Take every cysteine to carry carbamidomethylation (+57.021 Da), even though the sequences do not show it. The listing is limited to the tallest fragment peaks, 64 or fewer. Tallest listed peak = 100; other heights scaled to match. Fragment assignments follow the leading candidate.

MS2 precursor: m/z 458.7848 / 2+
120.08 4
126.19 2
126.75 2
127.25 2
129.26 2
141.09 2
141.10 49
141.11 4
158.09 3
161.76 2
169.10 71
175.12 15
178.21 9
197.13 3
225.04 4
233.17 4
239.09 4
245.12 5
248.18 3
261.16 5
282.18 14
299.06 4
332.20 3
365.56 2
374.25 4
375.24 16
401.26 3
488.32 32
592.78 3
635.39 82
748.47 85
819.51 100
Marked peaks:
mz,ion
175.12,y1
375.24,y3
488.32,y4
635.39,y5
748.47,y6
819.51,y7
169.10,b2
282.18,b3
158.09,y1-NH3
245.12,y2-NH3
401.26,y7-H2O++
141.10,a2
233.17,internal-LF-CO
261.16,internal-LF
332.20,internal-ALF
374.25,internal-LFL
120.08,F immonium
Putative peptide: PALFLLSR
Match probability: 99%
Mods: none
Error: +0.9 ppm
Share of listed intensity explained: 91%
Bond coverage: 6 of 7
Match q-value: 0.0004
Residues whose order the peaks leave open: L6-S7

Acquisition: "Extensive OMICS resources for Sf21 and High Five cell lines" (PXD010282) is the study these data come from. The study covers Spodoptera frugiperda and Trichoplusia ni. The sample: strain: High Five; material: cells; extract: tryptic peptides, high pH reversed-phase prefractionated; method: MaxQuant Andromeda peak list, HCD FTMS. The proteins underwent trypsin digestion. Multiply charged fragments may be listed at their singly charged m/z, since the data were charge-deconvoluted.